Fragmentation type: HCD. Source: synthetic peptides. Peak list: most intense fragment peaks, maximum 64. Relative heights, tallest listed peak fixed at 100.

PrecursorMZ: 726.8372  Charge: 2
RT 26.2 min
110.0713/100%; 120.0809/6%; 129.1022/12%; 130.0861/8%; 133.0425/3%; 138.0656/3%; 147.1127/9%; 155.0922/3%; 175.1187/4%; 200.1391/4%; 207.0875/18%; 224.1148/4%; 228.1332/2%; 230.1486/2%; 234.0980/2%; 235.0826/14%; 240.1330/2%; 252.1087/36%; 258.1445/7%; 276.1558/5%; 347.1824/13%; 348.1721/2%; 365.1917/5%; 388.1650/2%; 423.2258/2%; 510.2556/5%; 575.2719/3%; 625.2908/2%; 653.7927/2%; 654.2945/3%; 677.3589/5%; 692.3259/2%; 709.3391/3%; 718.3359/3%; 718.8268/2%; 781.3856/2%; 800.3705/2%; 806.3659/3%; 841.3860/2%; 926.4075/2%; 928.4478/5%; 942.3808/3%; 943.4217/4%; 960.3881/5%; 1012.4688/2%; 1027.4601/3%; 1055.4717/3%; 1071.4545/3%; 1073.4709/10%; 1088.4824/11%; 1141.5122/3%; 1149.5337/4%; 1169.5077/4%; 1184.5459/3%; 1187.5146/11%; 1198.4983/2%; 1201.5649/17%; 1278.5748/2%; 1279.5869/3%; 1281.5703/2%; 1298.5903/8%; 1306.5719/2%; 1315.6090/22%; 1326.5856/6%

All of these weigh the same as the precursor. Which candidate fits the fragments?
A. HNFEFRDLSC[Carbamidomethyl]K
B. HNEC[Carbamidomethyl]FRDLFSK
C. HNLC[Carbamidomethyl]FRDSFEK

Best fit: C
b and y ions with a match: 6 for A, 6 for B and 15 for C.

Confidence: 0.99
Fragment assignments: 110.0713: imm. H | 120.0809: imm. F | 129.1022: y1-H2O | 130.0861: y1-NH3 | 133.0425: imm. C(cam) | 147.1127: y1 | 200.1391: int NL-CO | 224.1148: a2 | 228.1332: int NL | 234.0980: b2-H2O | 235.0826: b2-NH3 | 252.1087: b2 | 258.1445: y2-H2O | 276.1558: y2 | 347.1824: b3-H2O | 365.1917: b3 | 388.1650: int NLC[Carbamidomethyl] | 423.2258: y3 | 510.2556: y4 | 625.2908: y5 | 653.7927: b10++ | 654.2945: b10++ iso1 | 781.3856: y6 | 928.4478: y7 | 943.4217: b7 | 1071.4545: y8-NH3 | 1088.4824: y8 | 1184.5459: y9-NH3 | 1201.5649: y9 | 1278.5748: a10 | 1279.5869: a10 iso1 | 1298.5903: y10-NH3 | 1306.5719: b10 | 1315.6090: y10